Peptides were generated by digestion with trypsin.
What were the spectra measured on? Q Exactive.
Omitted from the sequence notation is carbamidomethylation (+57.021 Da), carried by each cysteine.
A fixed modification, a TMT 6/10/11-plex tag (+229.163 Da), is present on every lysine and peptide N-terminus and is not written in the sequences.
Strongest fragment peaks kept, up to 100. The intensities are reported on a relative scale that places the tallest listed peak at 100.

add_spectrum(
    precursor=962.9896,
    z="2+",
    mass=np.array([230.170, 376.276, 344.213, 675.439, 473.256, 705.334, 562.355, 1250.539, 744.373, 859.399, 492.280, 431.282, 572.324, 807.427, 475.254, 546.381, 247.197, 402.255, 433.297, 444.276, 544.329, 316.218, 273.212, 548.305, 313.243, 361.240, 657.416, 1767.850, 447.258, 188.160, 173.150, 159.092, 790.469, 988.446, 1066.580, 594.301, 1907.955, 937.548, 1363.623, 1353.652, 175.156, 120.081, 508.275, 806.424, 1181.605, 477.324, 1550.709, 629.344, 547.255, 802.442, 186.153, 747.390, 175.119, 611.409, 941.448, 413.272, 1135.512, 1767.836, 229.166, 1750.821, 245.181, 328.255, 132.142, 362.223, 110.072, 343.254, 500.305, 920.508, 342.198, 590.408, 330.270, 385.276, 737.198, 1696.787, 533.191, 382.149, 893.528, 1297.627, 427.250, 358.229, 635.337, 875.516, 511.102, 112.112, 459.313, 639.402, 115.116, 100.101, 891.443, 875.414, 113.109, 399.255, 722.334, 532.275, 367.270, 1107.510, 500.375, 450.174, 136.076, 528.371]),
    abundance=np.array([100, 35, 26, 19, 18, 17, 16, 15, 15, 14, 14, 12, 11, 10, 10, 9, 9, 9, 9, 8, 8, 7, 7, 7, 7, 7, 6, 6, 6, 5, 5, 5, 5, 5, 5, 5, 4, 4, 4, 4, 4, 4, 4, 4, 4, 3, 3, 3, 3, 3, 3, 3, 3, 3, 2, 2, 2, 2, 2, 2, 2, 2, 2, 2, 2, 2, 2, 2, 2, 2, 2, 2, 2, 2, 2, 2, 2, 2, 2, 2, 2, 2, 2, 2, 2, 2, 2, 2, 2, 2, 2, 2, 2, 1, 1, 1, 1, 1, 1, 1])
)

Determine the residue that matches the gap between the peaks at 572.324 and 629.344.
Spacing 57.020 -> glycine (G), residue mass 57.021.

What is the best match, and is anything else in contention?
DQVGDDEFDLWK
Assignment confidence: 0.99

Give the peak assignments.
{"y1": 376.276, "y2": 562.355, "y3": 675.439, "y4": 790.469, "y6": 1066.580, "y7": 1181.605, "y9": 1353.652, "b2": 473.256, "b3": 572.324, "b4": 629.344, "b5": 744.373, "b6": 859.399, "b7": 988.446, "b8": 1135.512, "b9": 1250.539, "b10": 1363.623, "y5-NH3": 920.508, "a3": 544.329, "a8": 1107.510, "Imm-F": 120.081, "Imm-W": 159.092, "whole tag": 230.170}

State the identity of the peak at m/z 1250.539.
The signal at m/z 1250.539 corresponds to b9, namely the first 9 residues (DQVGDDEFD), charge 1+.

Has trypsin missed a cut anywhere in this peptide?
It has none.